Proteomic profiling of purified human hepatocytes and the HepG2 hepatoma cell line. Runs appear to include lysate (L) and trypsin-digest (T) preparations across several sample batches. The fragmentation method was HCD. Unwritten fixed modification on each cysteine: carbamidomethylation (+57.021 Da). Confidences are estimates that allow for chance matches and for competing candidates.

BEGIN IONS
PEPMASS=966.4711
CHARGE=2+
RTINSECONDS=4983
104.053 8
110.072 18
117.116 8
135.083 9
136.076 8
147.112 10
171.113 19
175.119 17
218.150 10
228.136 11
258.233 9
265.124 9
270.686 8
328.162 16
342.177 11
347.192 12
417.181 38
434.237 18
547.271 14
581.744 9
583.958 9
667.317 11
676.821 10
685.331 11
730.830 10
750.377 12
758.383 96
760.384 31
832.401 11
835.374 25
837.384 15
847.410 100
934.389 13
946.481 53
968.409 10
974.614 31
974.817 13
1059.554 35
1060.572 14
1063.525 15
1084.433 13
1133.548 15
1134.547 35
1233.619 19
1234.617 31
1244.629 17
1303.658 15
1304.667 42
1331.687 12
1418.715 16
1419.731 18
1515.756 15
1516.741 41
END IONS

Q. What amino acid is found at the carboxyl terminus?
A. Lysine, symbol K.

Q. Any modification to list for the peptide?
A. No reportable modification.

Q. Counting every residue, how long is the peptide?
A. The peptide has 20 residues.

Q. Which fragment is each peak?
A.
ion	m/z
y9	847.410
y16(2+)	758.383
y10	946.481
b4	417.181
y11	1059.554
y8	760.384
b2	171.113
y15 iso1	1419.731
y13	1244.629
y15	1418.715
y16	1515.756
y5	547.271
y14	1331.687
y3	347.192
y1	147.112
y2	218.150
Imm-M	104.053

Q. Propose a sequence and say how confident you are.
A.
* IGMDPSSGQLVSGGVAEEAK (99%)

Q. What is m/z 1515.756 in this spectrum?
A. The identity of the m/z 1515.756 peak is y16: the last 16 residues (PSSGQLVSGGVAEEAK), charge 1+.

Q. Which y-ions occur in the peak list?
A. y1, y2, y3, y5, y8, y9, y10, y11, y13, y14, y15 and y16.

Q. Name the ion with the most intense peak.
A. m/z 847.410 is labelled y9, which refers to the last 9 residues (SGGVAEEAK), charge 1+.

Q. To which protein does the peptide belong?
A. 2-iminobutanoate/2-iminopropanoate deaminase (RIDA, P52758), residues 37 to 56.